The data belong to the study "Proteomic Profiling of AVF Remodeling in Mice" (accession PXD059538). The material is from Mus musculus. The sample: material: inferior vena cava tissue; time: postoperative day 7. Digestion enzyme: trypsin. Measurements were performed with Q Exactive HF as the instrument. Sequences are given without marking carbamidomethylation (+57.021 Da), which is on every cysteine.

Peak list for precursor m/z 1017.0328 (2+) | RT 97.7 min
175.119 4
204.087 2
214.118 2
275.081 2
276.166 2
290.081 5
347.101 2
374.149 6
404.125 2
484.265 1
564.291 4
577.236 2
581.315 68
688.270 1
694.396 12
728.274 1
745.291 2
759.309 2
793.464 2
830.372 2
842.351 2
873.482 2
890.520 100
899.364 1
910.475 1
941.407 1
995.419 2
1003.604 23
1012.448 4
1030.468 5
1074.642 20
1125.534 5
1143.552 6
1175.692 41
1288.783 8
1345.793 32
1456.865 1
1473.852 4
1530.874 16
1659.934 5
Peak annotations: y1 +R (175.119), y2 +T (276.166), y4 +AH (484.265), y5 +P (581.315), y6 +I (694.396), y7 +V (793.464), y8 +P (890.520), y9 +L (1003.604), y10 +A (1074.642), y11 +T (1175.692), y12 +L (1288.783), y13 +G (1345.793), y14 +Q (1473.852), y15 +G (1530.874), y17^2+ +CE (910.475), b2 +VN (214.118), b3 +C (374.149), b6 +EGQ (688.270), b7 +G (745.291), b10 +LTA (1030.468), b11 +L (1143.552), y5-NH3 (564.291), b9-H2O (941.407), b10-H2O (1012.448), b11-H2O (1125.534), internal-NC (275.081), internal-CE (290.081), internal-CEG (347.101), internal-NCE (404.125)
First choice: VNCEGQGLTALPVIPAHTR (confidence 99%)
Modifications: only the fixed ones; Elemental formula: C87H145N27O27S; Monoisotopic mass: 2032.0524 Da; Protein match: Platelet glycoprotein IX (Gp9, O88186); Organism: Mus musculus; Precursor neutral mass: 2032.051 Da; Order not shown by the fragments: V1-N2, A16-H17